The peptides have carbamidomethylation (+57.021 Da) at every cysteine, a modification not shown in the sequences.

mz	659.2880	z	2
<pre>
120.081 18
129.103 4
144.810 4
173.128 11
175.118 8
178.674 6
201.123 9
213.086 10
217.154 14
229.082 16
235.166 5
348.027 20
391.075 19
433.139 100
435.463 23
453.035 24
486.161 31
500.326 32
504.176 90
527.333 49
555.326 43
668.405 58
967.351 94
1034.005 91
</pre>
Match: [Formyl]-EAM[Oxidation]GAFDSFTVV - about even
Neutral mass: 1316.561 Da
Assignments:
Imm-F	120.081
y2	217.154
b2	229.082
b4	433.139
b5-H2O	486.161
b5	504.176

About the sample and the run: Source organism: Chlamydomonas reinhardtii. Conditions of this sample: material: cells, membrane-enriched pellet; treatment: UV-B; time: 16 h; medium: High Salt Medium. Digestion protease: trypsin. Data acquired on Q Exactive HF.